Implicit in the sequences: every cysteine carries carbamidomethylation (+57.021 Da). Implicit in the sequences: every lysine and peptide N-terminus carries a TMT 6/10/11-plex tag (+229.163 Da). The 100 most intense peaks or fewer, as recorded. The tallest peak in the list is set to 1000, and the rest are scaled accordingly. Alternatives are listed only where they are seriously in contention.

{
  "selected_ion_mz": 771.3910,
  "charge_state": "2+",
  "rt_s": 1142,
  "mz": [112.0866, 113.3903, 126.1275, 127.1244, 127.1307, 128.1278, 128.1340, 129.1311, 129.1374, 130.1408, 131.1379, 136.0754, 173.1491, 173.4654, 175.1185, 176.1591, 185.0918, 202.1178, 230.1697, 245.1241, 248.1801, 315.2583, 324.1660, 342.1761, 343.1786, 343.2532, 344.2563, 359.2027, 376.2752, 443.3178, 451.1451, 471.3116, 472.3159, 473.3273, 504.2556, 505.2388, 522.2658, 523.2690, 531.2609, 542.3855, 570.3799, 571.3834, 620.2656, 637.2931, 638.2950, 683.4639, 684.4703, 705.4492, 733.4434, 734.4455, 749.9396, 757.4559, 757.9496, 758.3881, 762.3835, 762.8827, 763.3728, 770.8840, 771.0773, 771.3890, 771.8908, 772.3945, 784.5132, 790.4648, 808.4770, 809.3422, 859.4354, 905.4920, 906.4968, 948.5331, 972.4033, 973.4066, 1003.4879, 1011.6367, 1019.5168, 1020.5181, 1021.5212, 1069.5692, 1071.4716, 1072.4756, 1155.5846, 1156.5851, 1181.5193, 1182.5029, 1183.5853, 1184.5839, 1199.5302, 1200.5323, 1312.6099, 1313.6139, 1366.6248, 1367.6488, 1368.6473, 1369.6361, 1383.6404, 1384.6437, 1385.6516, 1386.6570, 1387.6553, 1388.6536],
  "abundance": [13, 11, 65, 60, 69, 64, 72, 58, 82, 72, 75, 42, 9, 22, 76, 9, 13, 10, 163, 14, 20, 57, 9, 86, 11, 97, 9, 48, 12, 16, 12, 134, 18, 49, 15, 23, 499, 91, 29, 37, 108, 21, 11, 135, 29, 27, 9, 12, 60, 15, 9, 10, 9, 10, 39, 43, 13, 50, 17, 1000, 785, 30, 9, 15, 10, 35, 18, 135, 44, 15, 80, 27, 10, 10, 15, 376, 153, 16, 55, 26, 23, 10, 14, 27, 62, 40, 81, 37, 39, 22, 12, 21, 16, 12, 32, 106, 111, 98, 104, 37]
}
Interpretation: LQVYGDDYPSR (prob. 99%)
Monoisotopic mass: 1540.7725 Da
Precursor error: -3.3 ppm
Bonds covered: 9 of 10
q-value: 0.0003
Taxon: Chaetomium thermophilum
Ion assignments: imm R-NH3 (112.0866); reporter ion (126.1275); reporter ion (127.1244); reporter ion (127.1307); reporter ion (128.1278); reporter ion (128.1340); reporter ion (129.1311); reporter ion (129.1374); reporter ion (130.1408); reporter ion (131.1379); imm Y (136.0754); y1 (175.1185); int PS (185.0918); tag ion (230.1697); y2-NH3 (245.1241); a1 (315.2583); y3-NH3 (342.1761); y3-NH3 13C (343.1786); b1 (343.2532); b1 13C (344.2563); y3 (359.2027); a2 (443.3178); int YGDD (451.1451); b2 (471.3116); b2 13C (472.3159); y4-H2O (504.2556); y4-NH3 (505.2388); y4 (522.2658); y4 13C (523.2690); a3 (542.3855); b3 (570.3799); b3 13C (571.3834); y5-NH3 (620.2656); y5 (637.2931); y5 13C (638.2950); a4 (705.4492); b4 (733.4434); b4 13C (734.4455); prec-H2O 2+ (762.3835); prec-NH3 2+ (762.8827); prec 2+ (771.3890); prec 2+ 13C (771.8908); prec 2+ 13C2 (772.3945); b5 (790.4648); y7 (809.3422); b6 (905.4920); b6 13C (906.4968); y8 (972.4033); y8 13C (973.4066); b7-NH3 (1003.4879); b7 (1020.5181); b7 13C (1021.5212); y9 (1071.4716); y9 13C (1072.4756); a8 (1155.5846); a8 13C (1156.5851); y10-H2O (1181.5193); y10-NH3 (1182.5029); b8 (1183.5853); b8 13C (1184.5839); y10 (1199.5302); y10 13C (1200.5323)
Looks chimeric with: EGDNLTPLPK (2+), giving y1 (376.2752); y2 (473.3273); b3 (531.2609); y4 (683.4639); b5 (758.3881); y5 (784.5132); b6 (859.4354); y7 (1011.6367); b8 (1069.5692)

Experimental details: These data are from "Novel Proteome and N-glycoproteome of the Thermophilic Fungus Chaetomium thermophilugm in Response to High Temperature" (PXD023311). The material is from Thermochaetoides thermophila. Recorded for this sample: strain: CGMCC 3.17990; material: mycelium; medium: CCM medium; time: 3 days growth; temperature: 30, 50 and 55 °C mixed in one TMT set; fraction: 13. Digestion protease: trypsin. Instrument: Q Exactive Plus; fragmentation: HCD.